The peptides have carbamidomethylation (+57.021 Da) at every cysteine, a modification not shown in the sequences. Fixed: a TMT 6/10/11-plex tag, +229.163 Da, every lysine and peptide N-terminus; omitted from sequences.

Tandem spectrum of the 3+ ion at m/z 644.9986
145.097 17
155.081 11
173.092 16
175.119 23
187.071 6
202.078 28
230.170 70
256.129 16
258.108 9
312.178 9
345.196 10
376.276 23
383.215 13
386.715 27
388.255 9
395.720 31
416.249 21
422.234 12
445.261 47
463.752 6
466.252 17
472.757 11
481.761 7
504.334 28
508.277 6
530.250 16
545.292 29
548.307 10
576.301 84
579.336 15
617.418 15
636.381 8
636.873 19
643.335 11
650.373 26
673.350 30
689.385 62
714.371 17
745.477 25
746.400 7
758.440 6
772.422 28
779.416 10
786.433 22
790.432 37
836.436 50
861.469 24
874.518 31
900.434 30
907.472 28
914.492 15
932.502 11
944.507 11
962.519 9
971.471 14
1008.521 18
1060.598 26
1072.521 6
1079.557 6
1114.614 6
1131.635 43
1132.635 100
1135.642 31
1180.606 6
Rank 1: SQMLTATAGEAIM[Oxidation]AHR 0.99
Calculated mass: 1931.9760 Da
Error: -1.1 ppm
Matched intensity: 50%
Bond coverage: 13 of 15
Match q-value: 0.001
Assigned peaks:
145.097 17 ?
155.081 11 ?
173.092 16 ?
175.119 23 y1+
187.071 6 ?
202.078 28 ?
230.170 70 intact tag
256.129 16 ?
258.108 9 internal AGE
312.178 9 y2+
345.196 10 ?
376.276 23 ?
383.215 13 y3+
386.715 27 ?
388.255 9 ?
395.720 31 ?
416.249 21 ?
422.234 12 ?
445.261 47 b2+
463.752 6 ?
466.252 17 y4-CH4SO+
472.757 11 ?
481.761 7 ?
504.334 28 ?
508.277 6 ?
530.250 16 y4+
545.292 29 ?
548.307 10 a3+
576.301 84 b3+
579.336 15 y5-CH4SO+
617.418 15 ?
636.381 8 ?
636.873 19 ?
643.335 11 y5+
650.373 26 y6-CH4SO+
673.350 30 ?
689.385 62 b4+
714.371 17 y6+
745.477 25 ?
746.400 7 ?
758.440 6 ?
772.422 28 b5-H2O+
779.416 10 y7-CH4SO+
786.433 22 ?
790.432 37 b5+
836.436 50 y8-CH4SO+
861.469 24 b6+
874.518 31 ?
900.434 30 y8+
907.472 28 y9-CH4SO+
914.492 15 ?
932.502 11 ?
944.507 11 b7-H2O+
962.519 9 b7+
971.471 14 y9+
1008.521 18 y10-CH4SO+
1060.598 26 ?
1072.521 6 y10+
1079.557 6 y11-CH4SO+
1114.614 6 ?
1131.635 43 ?
1132.635 100 ?
1135.642 31 ?
1180.606 6 y12-CH4SO+

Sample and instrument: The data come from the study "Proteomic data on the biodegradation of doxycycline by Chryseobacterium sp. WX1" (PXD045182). The sample was taken from Chryseobacterium sp. P567. Experimental condition: strain: WX1; material: cells; time: 24 h; medium: doxycycline degradation medium. Proteins were digested with trypsin. Fragment spectra were generated by HCD and measured on Orbitrap Exploris 480.